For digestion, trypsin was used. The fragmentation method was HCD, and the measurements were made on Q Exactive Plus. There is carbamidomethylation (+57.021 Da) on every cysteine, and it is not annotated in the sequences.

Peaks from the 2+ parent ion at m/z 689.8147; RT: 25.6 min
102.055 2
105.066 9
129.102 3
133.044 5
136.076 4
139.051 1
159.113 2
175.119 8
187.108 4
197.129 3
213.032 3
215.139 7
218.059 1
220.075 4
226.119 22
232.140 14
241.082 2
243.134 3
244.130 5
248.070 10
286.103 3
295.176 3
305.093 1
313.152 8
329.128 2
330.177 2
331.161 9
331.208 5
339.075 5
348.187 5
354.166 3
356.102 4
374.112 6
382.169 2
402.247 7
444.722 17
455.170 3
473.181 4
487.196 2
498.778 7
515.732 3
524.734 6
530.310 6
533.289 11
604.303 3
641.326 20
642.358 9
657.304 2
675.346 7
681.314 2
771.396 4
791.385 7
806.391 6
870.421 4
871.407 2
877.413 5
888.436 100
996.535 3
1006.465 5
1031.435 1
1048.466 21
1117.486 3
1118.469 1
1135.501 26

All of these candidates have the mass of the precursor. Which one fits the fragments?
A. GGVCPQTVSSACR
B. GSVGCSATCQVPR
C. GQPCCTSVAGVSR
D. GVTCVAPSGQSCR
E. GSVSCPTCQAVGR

GSVSCPTCQAVGR, listed as E. Matched fragment ions of the b and y series: 1 for A, 3 for B, 2 for C, 1 for D and 13 for E.

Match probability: 99%
Marked peaks:
y1: 175.12
y2: 232.14
y3: 331.21
y4: 402.25
y5: 530.31
y7: 791.39
y8: 888.44
y8^2: 444.72
y9: 1048.47
y9^2: 524.73
y10: 1135.50
b3: 244.13
b4: 331.16
y8-H2O: 870.42
y8-NH3: 871.41
y9-NH3: 1031.44
y9-H2O^2: 515.73
y10-H2O: 1117.49
y10-NH3: 1118.47
b3-H2O: 226.12
b4-H2O: 313.15
b5-H2O: 473.18
SV-CO internal: 159.11
SV internal: 187.11
SC-CO internal: 220.08
SC internal: 248.07
PTCQ internal: 487.20
PTCQAV internal: 657.30
immonium C(cam): 133.04